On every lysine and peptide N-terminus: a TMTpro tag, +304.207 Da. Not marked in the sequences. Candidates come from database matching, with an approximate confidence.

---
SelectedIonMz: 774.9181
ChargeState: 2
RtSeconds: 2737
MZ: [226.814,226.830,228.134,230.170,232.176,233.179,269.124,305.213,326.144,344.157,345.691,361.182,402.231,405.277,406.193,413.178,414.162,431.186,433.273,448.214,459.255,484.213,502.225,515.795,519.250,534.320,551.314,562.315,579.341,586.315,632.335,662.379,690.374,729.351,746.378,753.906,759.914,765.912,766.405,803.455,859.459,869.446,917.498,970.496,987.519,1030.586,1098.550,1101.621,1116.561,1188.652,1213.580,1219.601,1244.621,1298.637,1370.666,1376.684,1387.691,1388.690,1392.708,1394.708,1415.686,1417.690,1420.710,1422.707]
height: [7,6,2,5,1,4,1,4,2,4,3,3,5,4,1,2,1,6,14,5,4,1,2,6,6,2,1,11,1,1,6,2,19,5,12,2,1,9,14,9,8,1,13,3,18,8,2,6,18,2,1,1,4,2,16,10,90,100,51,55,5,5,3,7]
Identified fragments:
361.182 → y3 +GER
448.214 → y4 +S
519.250 → y5 +A
632.335 → y6 +L
746.378 → y7 +N
859.459 → y8 +I
987.519 → y9 +Q
1116.561 → y10 +E
433.273 → b1 +Q
562.315 → b2 +E
690.374 → b3 +Q
803.455 → b4 +I
917.498 → b5 +N
1030.586 → b6 +L
1101.621 → b7 +A
1188.652 → b8 +S
344.157 → y3-NH3
431.186 → y4-NH3
502.225 → y5-NH3
729.351 → y7-NH3
970.496 → y9-NH3
1098.550 → y10-H2O
405.277 → a1
534.320 → a2
662.379 → a3
765.912 → parent-H2O++
766.405 → parent-NH3++
305.213 → whole tag
Interpretation: QEQINLASGER
ID confidence: 99%
Could also be: none
Modifications: only the fixed ones
Precursor mass error: -0.8 ppm
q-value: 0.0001
Stretches of unproven order: G9-R11

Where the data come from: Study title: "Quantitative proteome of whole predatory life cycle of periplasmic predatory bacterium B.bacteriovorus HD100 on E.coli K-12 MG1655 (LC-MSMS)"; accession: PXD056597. Species: Bdellovibrio bacteriovorus HD100. Enzyme used for proteolysis: trypsin. The instrument was Orbitrap Fusion Lumos.